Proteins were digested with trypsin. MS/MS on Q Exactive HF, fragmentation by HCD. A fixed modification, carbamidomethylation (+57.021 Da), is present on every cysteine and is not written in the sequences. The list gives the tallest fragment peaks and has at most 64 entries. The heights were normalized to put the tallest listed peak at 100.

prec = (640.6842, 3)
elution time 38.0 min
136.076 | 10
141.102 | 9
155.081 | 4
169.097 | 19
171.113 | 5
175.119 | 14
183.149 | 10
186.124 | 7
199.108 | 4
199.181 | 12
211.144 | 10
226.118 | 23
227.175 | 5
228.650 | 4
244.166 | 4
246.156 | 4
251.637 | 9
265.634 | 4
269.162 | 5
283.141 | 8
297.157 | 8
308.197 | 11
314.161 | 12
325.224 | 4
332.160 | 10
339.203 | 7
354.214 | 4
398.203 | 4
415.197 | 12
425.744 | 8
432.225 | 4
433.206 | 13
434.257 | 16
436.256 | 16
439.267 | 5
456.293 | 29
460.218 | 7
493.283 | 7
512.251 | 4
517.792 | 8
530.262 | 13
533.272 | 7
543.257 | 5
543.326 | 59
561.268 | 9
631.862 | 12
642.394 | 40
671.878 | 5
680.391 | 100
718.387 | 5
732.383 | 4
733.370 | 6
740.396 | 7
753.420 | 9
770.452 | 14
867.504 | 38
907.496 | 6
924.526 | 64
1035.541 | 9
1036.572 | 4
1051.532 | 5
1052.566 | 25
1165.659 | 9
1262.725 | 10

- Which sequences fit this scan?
  * GAPAYTPPLQGPQVSPLAR (confidence 99%)

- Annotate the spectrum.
  136.076  imm(Y)
141.102  internal-AP-CO
155.081  internal-GP
169.097  internal-AP
171.113  internal-TP-CO
175.119  y1
183.149  internal-PL-CO
199.108  internal-TP
211.144  internal-PL
226.118  b3
228.650  y4++
246.156  y2
269.162  a4
283.141  internal-QGP
297.157  b4
308.197  internal-PPL
332.160  internal-PAY
339.203  internal-PLQ
425.744  y8-NH3++
432.225  a5
433.206  internal-PAYT
434.257  y8++
436.256  internal-PPLQ
439.267  y4-NH3
456.293  y4
460.218  b5
517.792  y10-H2O++
530.262  internal-PAYTP
533.272  a6
543.257  b6-H2O
543.326  y5
561.268  b6
631.862  y12++
642.394  y6
671.878  y13-NH3++
680.391  y13++
753.420  y7-NH3
770.452  y7
867.504  y8
907.496  y9-NH3
924.526  y9
1165.659  y11
1262.725  y12